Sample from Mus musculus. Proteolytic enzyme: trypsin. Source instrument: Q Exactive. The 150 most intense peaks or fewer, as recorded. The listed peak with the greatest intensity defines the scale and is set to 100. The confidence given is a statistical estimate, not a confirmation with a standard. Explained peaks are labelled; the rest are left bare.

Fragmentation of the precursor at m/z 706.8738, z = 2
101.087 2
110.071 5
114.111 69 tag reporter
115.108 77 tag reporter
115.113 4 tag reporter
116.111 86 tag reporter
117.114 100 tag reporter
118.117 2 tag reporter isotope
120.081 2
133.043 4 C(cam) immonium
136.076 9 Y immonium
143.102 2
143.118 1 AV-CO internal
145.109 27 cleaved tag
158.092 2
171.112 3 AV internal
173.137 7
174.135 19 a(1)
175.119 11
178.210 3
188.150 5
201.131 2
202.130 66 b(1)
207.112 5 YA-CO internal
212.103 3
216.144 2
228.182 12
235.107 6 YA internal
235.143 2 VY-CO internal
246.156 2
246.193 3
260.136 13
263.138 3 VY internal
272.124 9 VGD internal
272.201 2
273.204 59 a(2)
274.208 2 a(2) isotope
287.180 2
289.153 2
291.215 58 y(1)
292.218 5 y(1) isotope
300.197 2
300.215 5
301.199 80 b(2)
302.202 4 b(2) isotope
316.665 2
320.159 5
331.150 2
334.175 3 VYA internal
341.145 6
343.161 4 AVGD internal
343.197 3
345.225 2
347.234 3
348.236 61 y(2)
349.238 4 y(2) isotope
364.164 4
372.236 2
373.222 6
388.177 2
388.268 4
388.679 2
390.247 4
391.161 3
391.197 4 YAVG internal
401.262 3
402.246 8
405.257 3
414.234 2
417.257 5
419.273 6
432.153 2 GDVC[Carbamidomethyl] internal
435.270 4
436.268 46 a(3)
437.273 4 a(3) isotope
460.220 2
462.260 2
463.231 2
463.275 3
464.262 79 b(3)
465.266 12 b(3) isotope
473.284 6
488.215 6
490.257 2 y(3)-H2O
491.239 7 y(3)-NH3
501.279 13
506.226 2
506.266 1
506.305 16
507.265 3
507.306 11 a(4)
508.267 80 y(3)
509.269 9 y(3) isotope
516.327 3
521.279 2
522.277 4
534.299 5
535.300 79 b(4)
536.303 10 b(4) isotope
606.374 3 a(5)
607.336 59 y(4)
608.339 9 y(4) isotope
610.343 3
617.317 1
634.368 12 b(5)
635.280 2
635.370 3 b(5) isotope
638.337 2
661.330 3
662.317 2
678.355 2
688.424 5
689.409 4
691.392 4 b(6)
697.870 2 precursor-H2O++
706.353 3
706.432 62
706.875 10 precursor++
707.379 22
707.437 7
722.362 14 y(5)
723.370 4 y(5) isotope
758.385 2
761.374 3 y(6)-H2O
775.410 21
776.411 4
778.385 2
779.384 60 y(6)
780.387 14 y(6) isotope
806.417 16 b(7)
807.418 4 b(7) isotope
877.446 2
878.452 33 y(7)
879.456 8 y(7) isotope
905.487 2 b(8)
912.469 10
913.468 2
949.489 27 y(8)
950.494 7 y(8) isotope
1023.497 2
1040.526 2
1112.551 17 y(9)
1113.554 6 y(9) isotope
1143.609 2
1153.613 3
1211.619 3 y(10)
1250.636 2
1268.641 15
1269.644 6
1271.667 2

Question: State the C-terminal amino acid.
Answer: K, that is, lysine.

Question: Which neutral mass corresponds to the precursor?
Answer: 1411.733 Da; that is (m/z − 1.00728) times 2.

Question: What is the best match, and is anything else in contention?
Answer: [iTRAQ4plex]-GVYAVGDVC[Carbamidomethyl]GK[iTRAQ4plex]
Probability: 99%